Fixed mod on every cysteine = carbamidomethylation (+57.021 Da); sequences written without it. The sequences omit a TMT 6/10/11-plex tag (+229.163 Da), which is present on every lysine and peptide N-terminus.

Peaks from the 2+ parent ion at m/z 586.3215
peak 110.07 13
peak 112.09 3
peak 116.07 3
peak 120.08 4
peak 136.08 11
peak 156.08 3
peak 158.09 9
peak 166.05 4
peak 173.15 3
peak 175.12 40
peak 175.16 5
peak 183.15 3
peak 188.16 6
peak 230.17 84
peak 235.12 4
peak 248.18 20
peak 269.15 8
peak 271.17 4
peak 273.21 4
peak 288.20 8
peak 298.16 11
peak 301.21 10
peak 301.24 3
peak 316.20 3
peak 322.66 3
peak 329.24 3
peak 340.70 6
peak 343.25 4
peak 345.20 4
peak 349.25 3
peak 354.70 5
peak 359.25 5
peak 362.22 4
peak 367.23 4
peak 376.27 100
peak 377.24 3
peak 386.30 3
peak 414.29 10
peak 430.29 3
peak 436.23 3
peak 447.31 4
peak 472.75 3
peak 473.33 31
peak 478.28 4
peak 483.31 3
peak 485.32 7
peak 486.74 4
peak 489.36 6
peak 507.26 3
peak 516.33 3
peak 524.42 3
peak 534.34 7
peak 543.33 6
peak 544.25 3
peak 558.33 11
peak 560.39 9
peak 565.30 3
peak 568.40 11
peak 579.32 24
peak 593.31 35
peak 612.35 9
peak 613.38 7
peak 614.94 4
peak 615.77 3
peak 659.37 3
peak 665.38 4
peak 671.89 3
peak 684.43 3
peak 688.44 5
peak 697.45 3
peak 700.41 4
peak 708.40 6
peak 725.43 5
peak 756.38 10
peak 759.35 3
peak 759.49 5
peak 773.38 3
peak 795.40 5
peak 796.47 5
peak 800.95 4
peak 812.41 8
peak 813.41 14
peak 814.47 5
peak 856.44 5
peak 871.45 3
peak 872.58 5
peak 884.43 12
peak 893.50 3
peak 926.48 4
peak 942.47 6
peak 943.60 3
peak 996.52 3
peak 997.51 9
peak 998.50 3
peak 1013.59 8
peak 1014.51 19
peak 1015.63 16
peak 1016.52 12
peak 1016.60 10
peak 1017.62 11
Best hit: FTDYQLR (secure)
Mass error: +4.1 ppm; Matched intensity: 32%; Bond coverage: 6 of 6; Precursor neutral mass: 1170.628 Da
Peak annotations: y1 = 175.12 | y2 = 288.20 | y4 = 579.32 | y6 = 795.40 | b1 = 377.24 | b2 = 478.28 | b3 = 593.31 | b4 = 756.38 | b5 = 884.43 | b6 = 997.51 | y1-NH3 = 158.09 | y2-NH3 = 271.17 | a1 = 349.25 | a5 = 856.44 | imm R-NH3 = 112.09 | imm F = 120.08 | imm Y = 136.08 | intact tag = 230.17

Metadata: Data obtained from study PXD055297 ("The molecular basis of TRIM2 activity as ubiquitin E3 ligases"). Species listed for the study: Homo sapiens and Mus musculus. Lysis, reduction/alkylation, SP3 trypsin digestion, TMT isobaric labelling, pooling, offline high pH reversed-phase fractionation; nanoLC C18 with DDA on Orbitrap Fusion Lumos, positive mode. The sample: method: TMT isobaric labelling, high pH reversed-phase fractionation, nanoLC-MS/MS DDA; fraction: fraction 11. The proteins were cleaved with trypsin. MS2 fragmentation method: HCD.